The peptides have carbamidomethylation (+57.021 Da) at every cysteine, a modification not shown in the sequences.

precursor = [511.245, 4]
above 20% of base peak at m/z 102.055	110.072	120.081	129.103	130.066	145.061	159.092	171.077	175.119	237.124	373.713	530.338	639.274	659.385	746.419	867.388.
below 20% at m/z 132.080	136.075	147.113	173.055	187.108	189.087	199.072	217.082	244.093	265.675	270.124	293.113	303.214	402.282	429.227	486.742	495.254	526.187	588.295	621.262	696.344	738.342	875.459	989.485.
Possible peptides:
1. DGESHLVEWNESEGAVKR (99%)
Modified residues: none; Calculated mass: 2040.9501 Da; Intensity explained: 75%; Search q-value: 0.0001; Neutral mass: 2040.951 Da; Order taken from the database: D1-G2, E3-H5, G14-A15
Annotation: 159.09 [imm W], 530.34 [y5], 746.42 [y7], 175.12 [y1], 102.06 [imm E], 659.39 [y6], 110.07 [imm H], 639.27 [b6], 373.71 [y7 2+], 145.06 [a2], 867.39 [b8], 265.68 [y5 2+], 189.09 [internal-ES-CO], 875.46 [y8], 738.34 [b7], 526.19 [b5], 173.06 [b2], 402.28 [y3], 217.08 [internal-ES], 588.30 [y10 2+], 244.09 [internal-NE], 303.21 [y2], 495.25 [y9 2+], 429.23 [y8-H2O 2+], 199.07 [internal-ES-H2O], 621.26 [b6-H2O], 486.74 [y9-NH3 2+]

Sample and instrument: Digest: trypsin. Spectra from Q Exactive.